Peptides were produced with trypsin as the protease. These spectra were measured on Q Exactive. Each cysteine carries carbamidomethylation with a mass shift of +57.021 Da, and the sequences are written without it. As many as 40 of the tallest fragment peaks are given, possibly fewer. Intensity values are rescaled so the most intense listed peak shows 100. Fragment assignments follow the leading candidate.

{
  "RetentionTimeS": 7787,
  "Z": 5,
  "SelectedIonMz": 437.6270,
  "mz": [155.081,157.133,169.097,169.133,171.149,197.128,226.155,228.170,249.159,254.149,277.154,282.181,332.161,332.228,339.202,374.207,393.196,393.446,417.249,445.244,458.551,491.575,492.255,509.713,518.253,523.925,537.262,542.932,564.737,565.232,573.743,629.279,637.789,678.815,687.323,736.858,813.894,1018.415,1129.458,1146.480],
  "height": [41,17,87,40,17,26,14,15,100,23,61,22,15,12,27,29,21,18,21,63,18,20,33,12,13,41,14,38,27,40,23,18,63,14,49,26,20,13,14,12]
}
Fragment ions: 332.228 = y3 | 492.255 = y4 | 1018.415 = y8 | 509.713 = y8²⁺ | 1146.480 = y9 | 573.743 = y9²⁺ | 637.789 = y10²⁺ | 687.323 = y11²⁺ | 458.551 = y11³⁺ | 736.858 = y12²⁺ | 491.575 = y12³⁺ | 523.925 = y13³⁺ | 813.894 = y14²⁺ | 542.932 = y14³⁺ | 277.154 = b2 | 374.207 = b3 | 445.244 = b4 | 1129.458 = y9-NH3 | 564.737 = y9-H2O²⁺ | 565.232 = y9-NH3²⁺ | 629.279 = y10-NH3²⁺ | 678.815 = y11-NH3²⁺ | 249.159 = a2 | 417.249 = a4 | 155.081 = int(GP) | 169.097 = int(PA) | 169.133 = int(PV-CO) | 197.128 = int(PV) | 228.170 = int(VK) | 254.149 = int(GPV) | 282.181 = int(LPA) | 339.202 = int(PAIG)
Sequence: YLPAIGPVVKQDCNHCGKK (secure, 99%)
Mods: only the fixed ones; Monoisotopic mass: 2183.0980 Da; Precursor mass error: +0.3 ppm; Bond coverage: 12 of 18; Neutral mass: 2183.099 Da